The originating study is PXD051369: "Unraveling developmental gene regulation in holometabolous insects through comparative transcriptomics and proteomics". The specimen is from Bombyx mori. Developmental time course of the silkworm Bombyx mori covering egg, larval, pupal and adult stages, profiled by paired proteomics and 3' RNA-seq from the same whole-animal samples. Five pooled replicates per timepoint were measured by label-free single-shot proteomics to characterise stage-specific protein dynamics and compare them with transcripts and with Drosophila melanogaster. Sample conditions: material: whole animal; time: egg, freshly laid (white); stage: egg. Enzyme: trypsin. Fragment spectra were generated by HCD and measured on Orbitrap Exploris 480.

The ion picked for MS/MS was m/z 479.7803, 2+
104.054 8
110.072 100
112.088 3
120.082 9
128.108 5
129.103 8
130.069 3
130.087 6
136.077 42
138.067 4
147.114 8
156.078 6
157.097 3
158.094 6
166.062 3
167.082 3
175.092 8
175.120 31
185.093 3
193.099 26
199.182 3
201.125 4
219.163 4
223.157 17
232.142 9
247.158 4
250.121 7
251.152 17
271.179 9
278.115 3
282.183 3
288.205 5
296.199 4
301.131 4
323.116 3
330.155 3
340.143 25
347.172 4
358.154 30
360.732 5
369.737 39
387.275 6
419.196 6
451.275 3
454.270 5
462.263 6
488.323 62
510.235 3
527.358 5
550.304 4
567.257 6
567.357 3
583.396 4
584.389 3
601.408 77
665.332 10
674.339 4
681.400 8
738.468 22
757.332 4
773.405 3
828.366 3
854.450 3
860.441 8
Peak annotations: 175.120 -> y_1 +R; 288.205 -> y_2 +L; 387.275 -> y_3 +V; 488.323 -> y_4 +T; 601.408 -> y_5 +L; 738.468 -> y_6 +H; 369.737 -> y_6(2+); 451.275 -> y_7(2+) +Y; 358.154 -> b_3 +GYH; 158.094 -> y_1-NH3; 271.179 -> y_2-NH3; 583.396 -> y_5-H2O; 360.732 -> y_6-H2O(2+); 340.143 -> b_3-H2O; 193.099 -> a_2; 330.155 -> a_3; 201.125 -> internal TV; 223.157 -> internal HL-CO; 251.152 -> internal HL; 301.131 -> internal YH; 110.072 -> imm. H; 112.088 -> imm. R-NH3; 136.077 -> imm. Y
Leading candidate: GYHLTVLR (prob. 99%)
Species: Bombyx mori; Precursor neutral mass: 957.546 Da; Termini: one end was not made by the enzyme; Residues the ladder does not order: none